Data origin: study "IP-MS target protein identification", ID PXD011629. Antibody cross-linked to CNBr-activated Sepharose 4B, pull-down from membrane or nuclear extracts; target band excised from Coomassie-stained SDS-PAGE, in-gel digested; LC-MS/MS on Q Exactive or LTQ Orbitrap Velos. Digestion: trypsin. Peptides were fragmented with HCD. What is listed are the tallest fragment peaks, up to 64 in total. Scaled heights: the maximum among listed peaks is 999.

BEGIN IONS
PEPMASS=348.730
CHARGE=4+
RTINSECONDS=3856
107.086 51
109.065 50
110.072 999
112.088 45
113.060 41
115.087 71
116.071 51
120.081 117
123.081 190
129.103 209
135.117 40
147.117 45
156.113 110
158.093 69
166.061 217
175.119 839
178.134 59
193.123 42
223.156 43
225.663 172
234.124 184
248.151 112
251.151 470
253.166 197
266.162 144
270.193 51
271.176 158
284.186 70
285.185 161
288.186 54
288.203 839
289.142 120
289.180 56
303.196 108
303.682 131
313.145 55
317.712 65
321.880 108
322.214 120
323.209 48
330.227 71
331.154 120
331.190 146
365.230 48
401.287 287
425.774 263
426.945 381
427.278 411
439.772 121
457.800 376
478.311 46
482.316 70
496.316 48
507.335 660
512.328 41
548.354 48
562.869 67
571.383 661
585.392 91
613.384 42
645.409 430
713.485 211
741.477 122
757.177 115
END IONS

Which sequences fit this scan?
{"LHKVLRPFLLR": 0.99}

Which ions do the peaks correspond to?
y1 (175.119), y2 (288.203), y3 (401.287), y4 (548.354), y5 (645.409), y5^2 (323.209), y7^2 (457.800), y8^2 (507.335), y9^2 (571.383), y10^3 (426.945), b2 (251.151), b4 (478.311), b8^2 (496.316), y1-NH3 (158.093), y2-H2O (270.193), y2-NH3 (271.176), y9-NH3^2 (562.869), a2 (223.156), internal HK (266.162), internal HKV (365.230), imm(H) (110.072), imm(R-NH3) (112.088), imm(F) (120.081), y10^3 iso1 (427.278)

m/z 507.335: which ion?
Ion: y8^2. m/z: 507.335. Corresponds to the last 8 residues (VLRPFLLR), charge 2+.